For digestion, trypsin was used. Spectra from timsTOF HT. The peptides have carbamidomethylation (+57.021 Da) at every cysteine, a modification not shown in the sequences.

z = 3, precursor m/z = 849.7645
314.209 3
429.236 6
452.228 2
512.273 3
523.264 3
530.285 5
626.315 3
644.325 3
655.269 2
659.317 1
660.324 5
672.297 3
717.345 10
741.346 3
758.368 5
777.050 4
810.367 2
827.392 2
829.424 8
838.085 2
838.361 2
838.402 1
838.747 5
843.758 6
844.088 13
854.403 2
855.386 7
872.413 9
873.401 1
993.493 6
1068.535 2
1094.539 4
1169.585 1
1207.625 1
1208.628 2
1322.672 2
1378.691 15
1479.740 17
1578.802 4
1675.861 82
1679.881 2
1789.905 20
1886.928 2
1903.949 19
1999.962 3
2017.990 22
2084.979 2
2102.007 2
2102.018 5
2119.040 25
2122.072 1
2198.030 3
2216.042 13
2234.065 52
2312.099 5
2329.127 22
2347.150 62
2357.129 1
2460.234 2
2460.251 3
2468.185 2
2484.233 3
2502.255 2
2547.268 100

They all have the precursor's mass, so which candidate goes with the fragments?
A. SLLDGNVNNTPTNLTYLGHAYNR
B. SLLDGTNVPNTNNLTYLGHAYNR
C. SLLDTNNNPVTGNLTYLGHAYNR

C, that is, SLLDTNNNPVTGNLTYLGHAYNR. Tally of matched b and y ions: 13 for A, 13 for B and 26 for C.

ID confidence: 99%
Fragment assignments: 314.209 b3, 429.236 b4, 452.228 y3, 512.273 b5-H2O, 523.264 y4, 530.285 b5, 626.315 b6-H2O, 644.325 b6, 660.324 y5, 717.345 y6, 741.346 b7-NH3, 758.368 b7, 829.424 y15-H2O(2+), 843.758 p-H2O(3+), 844.088 p-NH3(3+), 854.403 b8-H2O, 855.386 b8-NH3, 872.413 b8, 993.493 y8, 1068.535 b10, 1094.539 y9, 1169.585 b11, 1207.625 y10, 1378.691 y12, 1479.740 y13, 1578.802 y14, 1675.861 y15, 1789.905 y16, 1886.928 y17-NH3, 1903.949 y17, 2017.990 y18, 2102.007 y19-NH3, 2119.040 y19, 2216.042 y20-H2O, 2234.065 y20, 2329.127 y21-H2O, 2347.150 y21, 2460.234 y22, 2547.268 p